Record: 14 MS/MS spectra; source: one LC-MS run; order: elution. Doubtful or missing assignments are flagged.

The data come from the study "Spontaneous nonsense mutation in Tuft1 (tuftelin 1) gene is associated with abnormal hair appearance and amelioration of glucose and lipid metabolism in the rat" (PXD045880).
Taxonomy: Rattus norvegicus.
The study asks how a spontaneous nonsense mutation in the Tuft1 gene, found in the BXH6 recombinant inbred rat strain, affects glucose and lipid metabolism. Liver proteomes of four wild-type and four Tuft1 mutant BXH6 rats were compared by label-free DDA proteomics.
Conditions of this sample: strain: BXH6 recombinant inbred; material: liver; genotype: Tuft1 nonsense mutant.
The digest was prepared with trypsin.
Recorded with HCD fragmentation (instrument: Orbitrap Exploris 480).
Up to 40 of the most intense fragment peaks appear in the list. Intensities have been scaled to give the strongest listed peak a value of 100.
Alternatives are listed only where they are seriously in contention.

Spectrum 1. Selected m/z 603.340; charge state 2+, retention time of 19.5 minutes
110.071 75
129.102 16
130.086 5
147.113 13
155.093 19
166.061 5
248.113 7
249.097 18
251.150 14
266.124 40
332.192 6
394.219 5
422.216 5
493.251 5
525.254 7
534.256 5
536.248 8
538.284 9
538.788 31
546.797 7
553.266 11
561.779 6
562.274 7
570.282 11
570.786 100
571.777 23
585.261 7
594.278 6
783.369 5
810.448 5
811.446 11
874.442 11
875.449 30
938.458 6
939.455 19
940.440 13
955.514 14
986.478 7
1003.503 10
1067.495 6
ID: LHSSSHPTIVK [90%]
Ion assignments:
y1	147.113
y9	955.514
y10 2+	546.797
b2	251.150
y1-H2O	129.102
y1-NH3	130.086
y10-NH3 2+	538.284
imm(H)	110.071

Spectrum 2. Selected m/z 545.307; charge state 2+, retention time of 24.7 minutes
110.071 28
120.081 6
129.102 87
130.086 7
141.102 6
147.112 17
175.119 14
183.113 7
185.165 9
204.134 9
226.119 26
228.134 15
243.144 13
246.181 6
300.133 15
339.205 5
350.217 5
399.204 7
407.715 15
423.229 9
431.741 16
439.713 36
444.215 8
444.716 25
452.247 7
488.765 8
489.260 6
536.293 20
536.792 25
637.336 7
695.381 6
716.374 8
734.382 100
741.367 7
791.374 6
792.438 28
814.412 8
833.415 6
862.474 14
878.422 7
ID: LNKPANFTGK [99%]
Ion assignments:
y1	147.112
y2	204.134
y4	452.247
y6	637.336
y7	734.382
y8	862.474
y8 2+	431.741
y9 2+	488.765
b2	228.134
y1-H2O	129.102
y1-NH3	130.086
y7-H2O	716.374
y8-NH3 2+	423.229
b3-NH3	339.205
p-H2O 2+	536.293
p-NH3 2+	536.792
int. NK	243.144
imm(F)	120.081

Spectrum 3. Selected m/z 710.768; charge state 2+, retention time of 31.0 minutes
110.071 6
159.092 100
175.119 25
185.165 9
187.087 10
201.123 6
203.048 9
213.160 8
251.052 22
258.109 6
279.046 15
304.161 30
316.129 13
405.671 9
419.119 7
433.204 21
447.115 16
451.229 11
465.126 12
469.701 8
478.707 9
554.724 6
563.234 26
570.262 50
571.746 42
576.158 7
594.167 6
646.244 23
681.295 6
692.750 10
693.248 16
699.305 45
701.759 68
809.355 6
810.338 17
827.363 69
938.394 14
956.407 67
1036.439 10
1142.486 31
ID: EC(mmts)WEQEHEER [99%]
Ion assignments:
y1	175.119
y2	304.161
y3	433.204
y4	570.262
y5	699.305
y6	827.363
y7	956.407
y7 2+	478.707
y8	1142.486
y8 2+	571.746
y9 2+	646.244
b2	279.046
b3	465.126
b4	594.167
y5-H2O	681.295
y6-H2O	809.355
y6-NH3	810.338
y6-NH3 2+	405.671
y7-H2O	938.394
y7-H2O 2+	469.701
y8-NH3 2+	563.234
b3-H2O	447.115
b4-H2O	576.158
a2	251.052
p-H2O 2+	701.759
int. EQ	258.109
int. WE	316.129
imm(H)	110.071
imm(W)	159.092

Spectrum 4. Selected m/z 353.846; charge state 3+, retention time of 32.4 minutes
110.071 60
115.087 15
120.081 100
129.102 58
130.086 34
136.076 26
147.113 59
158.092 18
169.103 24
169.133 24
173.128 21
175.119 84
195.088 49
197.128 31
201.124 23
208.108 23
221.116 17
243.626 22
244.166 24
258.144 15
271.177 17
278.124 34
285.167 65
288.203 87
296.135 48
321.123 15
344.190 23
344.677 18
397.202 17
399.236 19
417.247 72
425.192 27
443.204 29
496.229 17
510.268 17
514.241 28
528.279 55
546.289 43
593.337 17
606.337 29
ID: GHTFAEELR [99%]
Ion assignments:
y1	175.119
y2	288.203
y3	417.247
y4	546.289
b2	195.088
b3	296.135
b4	443.204
b5	514.241
y1-NH3	158.092
y2-NH3	271.177
y3-H2O	399.236
y4-H2O	528.279
b3-H2O	278.124
b4-H2O	425.192
b5-H2O	496.229
imm(H)	110.071
imm(F)	120.081

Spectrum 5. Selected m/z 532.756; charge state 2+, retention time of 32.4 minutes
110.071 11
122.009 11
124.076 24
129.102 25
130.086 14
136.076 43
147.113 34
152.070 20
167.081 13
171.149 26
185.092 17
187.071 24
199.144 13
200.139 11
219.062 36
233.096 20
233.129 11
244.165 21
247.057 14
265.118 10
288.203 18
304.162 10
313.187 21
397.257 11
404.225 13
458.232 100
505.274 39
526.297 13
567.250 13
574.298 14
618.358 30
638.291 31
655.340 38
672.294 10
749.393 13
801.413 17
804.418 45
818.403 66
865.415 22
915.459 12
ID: EMGELTQTR [99%]
Ion assignments:
y3	404.225
y4	505.274
y5	618.358
y7	804.418
a2	233.096
Probable co-eluting peptide: C(mmts)PYEEHIK, charge 2, m/z 532.73; its peaks: y1 147.113, b2 247.057, y3 397.257, y4 526.297, y5 655.340, y6 818.403, y7 915.459

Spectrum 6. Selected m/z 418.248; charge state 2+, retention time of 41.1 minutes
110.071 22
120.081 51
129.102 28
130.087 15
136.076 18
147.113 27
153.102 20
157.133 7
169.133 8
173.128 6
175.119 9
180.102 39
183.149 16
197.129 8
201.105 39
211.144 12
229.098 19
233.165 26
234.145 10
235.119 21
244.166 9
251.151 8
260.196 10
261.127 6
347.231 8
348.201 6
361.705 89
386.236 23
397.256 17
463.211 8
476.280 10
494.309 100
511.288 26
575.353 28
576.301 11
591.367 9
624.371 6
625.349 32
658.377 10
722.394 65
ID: LPMPHLK [98%]
Ion assignments:
y1	147.113
y2	260.196
y3	397.256
y4	494.309
y5	625.349
y6 2+	361.705
b2	211.144
b5	576.301
y1-H2O	129.102
y1-NH3	130.087
a2	183.149
int. PM-CO	201.105
int. PM	229.098
int. PH	235.119
int. HL	251.151
int. PHL	348.201
int. PMPH	463.211
imm(H)	110.071

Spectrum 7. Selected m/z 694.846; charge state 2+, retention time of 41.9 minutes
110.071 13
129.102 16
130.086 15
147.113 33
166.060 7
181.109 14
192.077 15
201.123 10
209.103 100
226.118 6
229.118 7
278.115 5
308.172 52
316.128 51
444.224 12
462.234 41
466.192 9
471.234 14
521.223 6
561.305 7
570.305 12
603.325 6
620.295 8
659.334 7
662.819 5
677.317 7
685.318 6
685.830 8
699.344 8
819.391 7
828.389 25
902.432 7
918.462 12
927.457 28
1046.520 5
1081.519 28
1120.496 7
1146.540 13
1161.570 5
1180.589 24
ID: VEEVNWVAWEK [80%] or VEEVNWAVWEK [5%]
The peaks leave doubt about the order of one residue pair.
Ion assignments (first sequence):
y1	147.113
y3	462.234
b2	229.118
b8	927.457
y1-H2O	129.102
y1-NH3	130.086
y3-H2O	444.224
a2	201.123
p-H2O 2+	685.830
int. NWVA	471.234

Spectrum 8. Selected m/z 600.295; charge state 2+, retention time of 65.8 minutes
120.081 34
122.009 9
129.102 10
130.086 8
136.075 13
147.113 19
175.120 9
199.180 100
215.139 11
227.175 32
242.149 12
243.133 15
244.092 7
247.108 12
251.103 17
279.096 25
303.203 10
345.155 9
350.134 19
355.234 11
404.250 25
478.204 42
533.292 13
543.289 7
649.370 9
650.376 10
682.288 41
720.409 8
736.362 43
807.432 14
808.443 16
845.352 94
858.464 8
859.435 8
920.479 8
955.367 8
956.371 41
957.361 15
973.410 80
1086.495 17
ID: LLQYC(mmts)ETGVK [99%]
Ion assignments:
y1	147.113
y3	303.203
y4	404.250
y5	533.292
y6	682.288
y7	845.352
y8	973.410
y9	1086.495
b2	227.175
b3	355.234
y1-H2O	129.102
y1-NH3	130.086
y8-H2O 2+	478.204
a2	199.180
int. LQ	242.149
imm(Y)	136.075

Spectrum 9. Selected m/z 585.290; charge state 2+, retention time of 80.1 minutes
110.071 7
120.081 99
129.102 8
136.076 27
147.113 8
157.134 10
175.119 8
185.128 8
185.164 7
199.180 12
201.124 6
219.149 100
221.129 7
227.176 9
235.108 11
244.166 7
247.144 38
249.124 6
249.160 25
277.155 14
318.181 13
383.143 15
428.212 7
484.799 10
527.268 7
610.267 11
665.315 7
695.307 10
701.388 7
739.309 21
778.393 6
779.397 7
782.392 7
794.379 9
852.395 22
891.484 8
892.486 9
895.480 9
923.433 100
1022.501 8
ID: FVALENISC(mmts)K [99%]
Ion assignments:
y1	147.113
y3	383.143
y5	610.267
y6	739.309
y7	852.395
y8	923.433
y9	1022.501
b2	247.144
b3	318.181
y1-H2O	129.102
a2	219.149
int. AL-CO	157.134
int. AL	185.128
int. IS	201.124
int. ALEN	428.212
imm(F)	120.081

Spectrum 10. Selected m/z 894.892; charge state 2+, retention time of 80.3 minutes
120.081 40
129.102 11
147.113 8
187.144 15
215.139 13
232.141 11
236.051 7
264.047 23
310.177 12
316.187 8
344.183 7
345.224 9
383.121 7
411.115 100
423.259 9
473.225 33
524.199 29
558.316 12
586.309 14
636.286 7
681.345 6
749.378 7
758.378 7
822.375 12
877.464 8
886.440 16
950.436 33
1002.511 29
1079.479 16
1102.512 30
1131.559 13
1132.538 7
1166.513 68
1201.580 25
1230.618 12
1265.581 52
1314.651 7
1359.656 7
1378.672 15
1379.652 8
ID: NC(mmts)FIVSEGANTM(ox)DIGR [99%]
Ion assignments:
y2	232.141
y3	345.224
y7	822.375
y9	950.436
y10	1079.479
y11	1166.513
y12	1265.581
y13	1378.672
b2	264.047
b3	411.115
b4	524.199
y7-CH4SO	758.378
y9-CH4SO	886.440
y11-CH4SO	1102.512
y12-CH4SO	1201.580
a2	236.051
a3	383.121
imm(F)	120.081

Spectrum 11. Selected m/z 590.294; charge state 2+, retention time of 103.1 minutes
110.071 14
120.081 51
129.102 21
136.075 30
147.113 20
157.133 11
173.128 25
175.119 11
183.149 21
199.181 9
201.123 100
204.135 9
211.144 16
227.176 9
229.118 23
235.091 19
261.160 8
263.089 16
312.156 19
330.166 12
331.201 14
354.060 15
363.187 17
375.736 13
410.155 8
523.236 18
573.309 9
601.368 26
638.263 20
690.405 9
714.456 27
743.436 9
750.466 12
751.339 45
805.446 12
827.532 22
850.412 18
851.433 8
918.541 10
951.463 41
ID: DITVLDLGC(mmts)GK [99%]
Ion assignments:
y1	147.113
y2	204.135
y4	410.155
y5	523.236
y6	638.263
y7	751.339
y8	850.412
y9	951.463
b2	229.118
b3	330.166
y1-H2O	129.102
b3-H2O	312.156
a2	201.123

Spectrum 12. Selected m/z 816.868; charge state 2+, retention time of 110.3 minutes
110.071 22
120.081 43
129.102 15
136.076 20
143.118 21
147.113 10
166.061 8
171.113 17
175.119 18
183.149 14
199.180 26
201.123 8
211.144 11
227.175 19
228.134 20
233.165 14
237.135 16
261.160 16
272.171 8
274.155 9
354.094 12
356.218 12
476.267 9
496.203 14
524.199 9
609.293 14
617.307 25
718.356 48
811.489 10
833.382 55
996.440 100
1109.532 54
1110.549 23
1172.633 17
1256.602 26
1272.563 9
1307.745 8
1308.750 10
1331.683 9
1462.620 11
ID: GLGC(mmts)FLYDTPDMVR [99%]
Ion assignments:
y1	175.119
y5	617.307
y6	718.356
y7	833.382
y8	996.440
y9	1109.532
y10	1256.602
y12	1462.620
b2	171.113
b3	228.134
b5	524.199
a2	143.118
a5	496.203
int. FL-CO	233.165
int. FL	261.160
int. GC(mmts)F	354.094
imm(F)	120.081
imm(Y)	136.076

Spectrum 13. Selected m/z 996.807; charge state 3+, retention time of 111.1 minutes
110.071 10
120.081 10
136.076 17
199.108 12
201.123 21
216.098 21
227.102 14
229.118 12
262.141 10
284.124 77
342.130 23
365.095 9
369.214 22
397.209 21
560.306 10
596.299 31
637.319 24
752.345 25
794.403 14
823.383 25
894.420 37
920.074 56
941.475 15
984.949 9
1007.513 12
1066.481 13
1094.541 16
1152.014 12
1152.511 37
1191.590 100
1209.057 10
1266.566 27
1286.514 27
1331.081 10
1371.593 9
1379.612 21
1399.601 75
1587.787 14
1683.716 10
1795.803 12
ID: LLTM(ox)EMNPDYAAITQQM(ox)LNFAGLQDK [25%] or LLTMEM(ox)NPDYAAITQQM(ox)LNFAGLQDK [20%] or PTSFPRPGQLIC(mmts)C(mmts)SSVDQVNDSVYRK [10%] or LLTM(ox)EM(ox)NPDYAAITQQMLNFAGLQDK [5%]
Ion assignments (first sequence):
y2	262.141
y5	560.306
y23 2+	1331.081
imm(F)	120.081
imm(Y)	136.076

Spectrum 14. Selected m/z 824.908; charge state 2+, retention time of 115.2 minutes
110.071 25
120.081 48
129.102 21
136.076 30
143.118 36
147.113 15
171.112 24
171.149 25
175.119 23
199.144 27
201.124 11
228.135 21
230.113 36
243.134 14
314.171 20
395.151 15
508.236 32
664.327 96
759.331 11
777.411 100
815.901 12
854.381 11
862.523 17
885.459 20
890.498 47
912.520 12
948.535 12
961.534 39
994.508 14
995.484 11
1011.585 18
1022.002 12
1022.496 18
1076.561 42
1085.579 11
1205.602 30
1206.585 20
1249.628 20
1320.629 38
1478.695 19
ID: GLGTDEDAIIGVLAC(mmts)R [99%]
Ion assignments:
y1	175.119
y3	395.151
y4	508.236
y6	664.327
y7	777.411
y8	890.498
y9	961.534
y10	1076.561
y11	1205.602
y12	1320.629
y14	1478.695
b2	171.112
b3	228.135
b9-H2O	854.381
a2	143.118
p-H2O 2+	815.901